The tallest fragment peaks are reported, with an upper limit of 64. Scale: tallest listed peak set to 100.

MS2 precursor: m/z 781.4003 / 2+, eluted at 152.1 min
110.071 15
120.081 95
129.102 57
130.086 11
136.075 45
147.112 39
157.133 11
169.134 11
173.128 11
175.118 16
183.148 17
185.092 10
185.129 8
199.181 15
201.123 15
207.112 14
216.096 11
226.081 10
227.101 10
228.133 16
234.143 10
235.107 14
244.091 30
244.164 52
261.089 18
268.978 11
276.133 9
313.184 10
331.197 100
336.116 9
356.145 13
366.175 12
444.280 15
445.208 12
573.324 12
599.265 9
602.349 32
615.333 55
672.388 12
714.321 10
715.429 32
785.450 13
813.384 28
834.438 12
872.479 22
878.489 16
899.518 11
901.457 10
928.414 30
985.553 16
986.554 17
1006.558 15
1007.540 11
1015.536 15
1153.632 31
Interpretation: SSSFFQYISALPSK [very high]
Modified residues: none
Theoretical neutral mass: 1560.7824 Da
Intensity explained: 54%
Bond coverage: 9 of 13
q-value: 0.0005
From protein: Nucleolar pre-ribosomal-associated protein 1 (URB1, P34241)
Observed mass: 1560.786 Da
Matched peaks:
immonium F	120.08
y1-H2O	129.10
y1-NH3	130.09
immonium Y	136.08
y1	147.11
int(AL-CO)	157.13
int(IS-CO)	173.13
int(PS)	185.09
int(AL)	185.13
int(IS)	201.12
int(SF-CO)	207.11
y2	234.14
int(SF)	235.11
b3-H2O	244.09
int(FQ)	276.13
y3-H2O	313.18
y3	331.20
y4	444.28
y6	602.35
y7	715.43
y8	878.49
y9	1006.56
y10	1153.63

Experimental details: The sample analysed here came from Saccharomyces cerevisiae. Recorded for this sample: material: whole cell lysate, affinity pulldown eluate; medium: YPD; time: mid-exponential phase. Proteolysis was carried out with trypsin. The mass spectrometer used for acquisition was Q Exactive.